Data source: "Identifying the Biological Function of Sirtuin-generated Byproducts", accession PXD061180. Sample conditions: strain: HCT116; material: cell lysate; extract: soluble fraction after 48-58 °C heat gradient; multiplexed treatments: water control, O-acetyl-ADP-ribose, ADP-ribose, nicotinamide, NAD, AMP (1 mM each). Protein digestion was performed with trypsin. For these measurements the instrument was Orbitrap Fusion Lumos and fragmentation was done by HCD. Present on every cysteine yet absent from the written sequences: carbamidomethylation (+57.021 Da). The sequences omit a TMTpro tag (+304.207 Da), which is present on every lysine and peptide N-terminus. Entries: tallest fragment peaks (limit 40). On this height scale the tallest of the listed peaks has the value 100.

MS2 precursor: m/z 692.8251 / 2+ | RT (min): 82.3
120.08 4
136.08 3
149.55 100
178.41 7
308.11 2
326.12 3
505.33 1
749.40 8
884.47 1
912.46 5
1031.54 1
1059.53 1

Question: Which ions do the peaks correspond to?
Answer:
mz,ion
326.12,y2
505.33,b2
749.40,b4
912.46,b5
1059.53,b6
308.11,y2-H2O
884.47,a5
1031.54,a6
120.08,immonium F
136.08,immonium Y

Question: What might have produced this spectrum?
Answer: TVEDYFCF (prob. 0.99)

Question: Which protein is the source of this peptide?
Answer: General transcription factor II-I (GTF2I, P78347), residues 115 to 122.

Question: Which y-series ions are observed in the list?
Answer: y2.